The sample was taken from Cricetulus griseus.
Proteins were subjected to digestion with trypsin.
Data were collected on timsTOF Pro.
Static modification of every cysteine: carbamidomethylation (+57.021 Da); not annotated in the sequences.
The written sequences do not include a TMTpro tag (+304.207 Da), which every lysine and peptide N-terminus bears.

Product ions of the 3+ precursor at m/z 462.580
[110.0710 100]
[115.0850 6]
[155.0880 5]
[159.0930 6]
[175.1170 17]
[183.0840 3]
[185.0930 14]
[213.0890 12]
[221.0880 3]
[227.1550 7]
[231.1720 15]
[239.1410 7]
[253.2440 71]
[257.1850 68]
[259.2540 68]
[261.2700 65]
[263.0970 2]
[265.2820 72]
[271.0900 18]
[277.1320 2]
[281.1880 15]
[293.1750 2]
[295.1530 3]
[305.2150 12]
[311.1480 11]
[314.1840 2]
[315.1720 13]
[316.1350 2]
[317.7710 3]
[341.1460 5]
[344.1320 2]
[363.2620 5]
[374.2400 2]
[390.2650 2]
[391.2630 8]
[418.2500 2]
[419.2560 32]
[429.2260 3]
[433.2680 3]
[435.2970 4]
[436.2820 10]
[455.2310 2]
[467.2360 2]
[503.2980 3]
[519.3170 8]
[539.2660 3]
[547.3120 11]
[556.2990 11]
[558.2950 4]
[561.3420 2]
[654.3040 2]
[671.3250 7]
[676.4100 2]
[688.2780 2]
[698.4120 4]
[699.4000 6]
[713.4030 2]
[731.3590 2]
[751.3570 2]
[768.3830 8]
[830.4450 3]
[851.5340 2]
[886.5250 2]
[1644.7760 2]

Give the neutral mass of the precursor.
It comes to 1384.718 Da, via (m/z − 1.00728) × 3.

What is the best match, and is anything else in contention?
NQAPDMLHR
Match confidence: 0.99

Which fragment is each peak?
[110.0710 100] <immonium H>
[115.0850 6] <?>
[155.0880 5] <?>
[159.0930 6] <?>
[175.1170 17] <y1>
[183.0840 3] <?>
[185.0930 14] <?>
[213.0890 12] <?>
[221.0880 3] <?>
[227.1550 7] <?>
[231.1720 15] <?>
[239.1410 7] <?>
[253.2440 71] <?>
[257.1850 68] <?>
[259.2540 68] <?>
[261.2700 65] <?>
[263.0970 2] <?>
[265.2820 72] <?>
[271.0900 18] <?>
[277.1320 2] <?>
[281.1880 15] <?>
[293.1750 2] <?>
[295.1530 3] <y2-NH3>
[305.2150 12] <cleaved tag>
[311.1480 11] <?>
[314.1840 2] <?>
[315.1720 13] <?>
[316.1350 2] <?>
[317.7710 3] <?>
[341.1460 5] <?>
[344.1320 2] <?>
[363.2620 5] <?>
[374.2400 2] <?>
[390.2650 2] <?>
[391.2630 8] <a1>
[418.2500 2] <?>
[419.2560 32] <b1>
[429.2260 3] <?>
[433.2680 3] <?>
[435.2970 4] <?>
[436.2820 10] <?>
[455.2310 2] <?>
[467.2360 2] <?>
[503.2980 3] <?>
[519.3170 8] <a2>
[539.2660 3] <y4-NH3>
[547.3120 11] <b2>
[556.2990 11] <y4>
[558.2950 4] <?>
[561.3420 2] <?>
[654.3040 2] <y5-NH3>
[671.3250 7] <y5>
[676.4100 2] <?>
[688.2780 2] <?>
[698.4120 4] <?>
[699.4000 6] <?>
[713.4030 2] <?>
[731.3590 2] <?>
[751.3570 2] <y6-NH3>
[768.3830 8] <y6>
[830.4450 3] <?>
[851.5340 2] <?>
[886.5250 2] <?>
[1644.7760 2] <?>

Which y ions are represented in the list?
y1, y4, y5 and y6.

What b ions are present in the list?
b1 and b2.

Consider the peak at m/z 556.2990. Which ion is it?
That peak, m/z 556.2990, is y4: the last 4 residues (MLHR), charge 1+.